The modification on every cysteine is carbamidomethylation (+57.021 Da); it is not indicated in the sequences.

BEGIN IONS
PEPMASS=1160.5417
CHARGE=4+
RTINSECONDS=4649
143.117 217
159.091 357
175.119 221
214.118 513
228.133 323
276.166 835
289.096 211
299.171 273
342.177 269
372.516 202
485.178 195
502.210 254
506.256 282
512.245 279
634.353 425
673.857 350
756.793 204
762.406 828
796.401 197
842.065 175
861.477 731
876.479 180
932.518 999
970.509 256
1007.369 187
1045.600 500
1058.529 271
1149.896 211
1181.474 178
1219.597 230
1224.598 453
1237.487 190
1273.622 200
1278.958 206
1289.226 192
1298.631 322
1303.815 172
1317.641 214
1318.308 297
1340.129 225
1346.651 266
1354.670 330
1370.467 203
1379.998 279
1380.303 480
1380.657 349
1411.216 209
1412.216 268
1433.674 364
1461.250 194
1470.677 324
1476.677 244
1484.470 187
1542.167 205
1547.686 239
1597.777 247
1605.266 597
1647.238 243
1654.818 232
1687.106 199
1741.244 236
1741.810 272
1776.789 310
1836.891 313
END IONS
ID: (+43.01)-AVQCTSDYPEHVCEVLLTMERTEGSLEDWDIAVQKTETR
Assignment confidence: 90%
Lower-ranked matches: none close
Chemical formula: C195H308N54O71S3
Error: +1.4 ppm
Backbone bonds with an ion: 18 of 38
Source protein: Spliceosome associated factor 3, U4/U6 recycling protein (SART3, Q15020)
Protein positions: 534-572
Organism: Homo sapiens
Explained peaks: 932.518 y8; 276.166 y2; 762.406 y6; 861.477 y7; 1605.266 y27(2+); 214.118 b2; 1045.600 y9; 1224.598 y31(3+); 634.353 y5; 159.091 immonium W; 673.857 y11(2+); 1354.670 y23(2+); 228.133 int. VQ; 506.256 y4; 1379.998 y35(3+); 299.171 int. AVQ; 342.177 b3; 502.210 b4; 1647.238 b28(2+); 1654.818 y28(2+); 175.119 y1; 289.096 int. QC; 1411.216 y24(2+); 1278.958 y32(3+); 485.178 b4-17

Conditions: The origin of the sample is Homo sapiens. Sample details: clinical group: histologically normal; time: fetal; material: ovary; extract: basic reversed-phase peptide fractionation; method: basic reversed-phase fractionation, LTQ Orbitrap Elite; fraction: 12. The peptides come from proteins digested with trypsin. Fragment ions were generated by HCD.